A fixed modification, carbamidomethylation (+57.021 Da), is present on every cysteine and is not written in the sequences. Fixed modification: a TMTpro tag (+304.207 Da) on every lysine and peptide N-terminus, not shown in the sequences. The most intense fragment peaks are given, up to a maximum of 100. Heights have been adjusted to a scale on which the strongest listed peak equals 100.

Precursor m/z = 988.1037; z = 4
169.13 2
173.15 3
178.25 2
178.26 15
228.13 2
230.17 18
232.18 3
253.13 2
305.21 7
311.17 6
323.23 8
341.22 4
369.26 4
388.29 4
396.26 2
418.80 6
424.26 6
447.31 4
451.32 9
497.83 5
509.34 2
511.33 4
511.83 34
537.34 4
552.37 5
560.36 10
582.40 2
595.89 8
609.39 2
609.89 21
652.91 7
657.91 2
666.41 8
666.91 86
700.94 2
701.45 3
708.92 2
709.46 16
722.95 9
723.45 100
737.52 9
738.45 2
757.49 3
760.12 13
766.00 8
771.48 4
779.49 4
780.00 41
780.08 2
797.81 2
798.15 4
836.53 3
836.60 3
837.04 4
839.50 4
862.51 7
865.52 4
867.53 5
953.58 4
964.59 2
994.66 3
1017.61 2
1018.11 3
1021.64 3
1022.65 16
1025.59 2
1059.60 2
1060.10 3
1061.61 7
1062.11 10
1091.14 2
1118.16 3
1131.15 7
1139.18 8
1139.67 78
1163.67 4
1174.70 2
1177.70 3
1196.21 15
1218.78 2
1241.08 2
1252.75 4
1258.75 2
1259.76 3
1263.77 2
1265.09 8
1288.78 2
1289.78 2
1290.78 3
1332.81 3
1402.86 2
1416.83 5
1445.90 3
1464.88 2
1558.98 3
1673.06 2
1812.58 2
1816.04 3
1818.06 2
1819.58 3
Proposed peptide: KVGEPVNLLIPFQGKPRPQVTWTK
Estimated probability: 99%
Bonds covered: 19 of 23; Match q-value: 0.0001; Neutral mass: 3948.386 Da; Order not fixed by the main ion series: G14-K15, P16-R17, P18-V20
Peak annotations:
* 451.32 = y1
* 552.37 = y2
* 738.45 = y3
* 839.50 = y4
* 1163.67 = y7
* 1416.83 = y9
* 708.92 = y9++
* 953.58 = y11++
* 1017.61 = y12++
* 1091.14 = y13++
* 1139.67 = y14++
* 760.12 = y14+++
* 1196.21 = y15++
* 797.81 = y15+++
* 1252.75 = y16++
* 737.52 = b1
* 369.26 = b1++
* 418.80 = b2++
* 447.31 = b3++
* 1022.65 = b4
* 511.83 = b4++
* 560.36 = b5++
* 1218.78 = b6
* 609.89 = b6++
* 1332.81 = b7
* 666.91 = b7++
* 1445.90 = b8
* 723.45 = b8++
* 1558.98 = b9
* 780.00 = b9++
* 1131.15 = y14-NH3++
* 657.91 = b7-H2O++
* 771.48 = b9-NH3++
* 994.66 = a4
* 228.13 = int. NL
* 311.17 = int. PVN
* 341.22 = int. NLL
* 424.26 = int. PVNL
* 537.34 = int. PVNLL
* 862.51 = int. PFQGK
* 305.21 = intact tag
* 798.15 = y15+++ isotope
* 1018.11 = y12++ isotope

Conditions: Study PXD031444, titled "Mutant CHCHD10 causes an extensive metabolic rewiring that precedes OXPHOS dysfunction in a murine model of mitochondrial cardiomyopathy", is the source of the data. Source organism: Mus musculus. Sample conditions: material: heart. Enzyme: trypsin. Spectra were acquired by HCD fragmentation; the instrument was Orbitrap Fusion Lumos.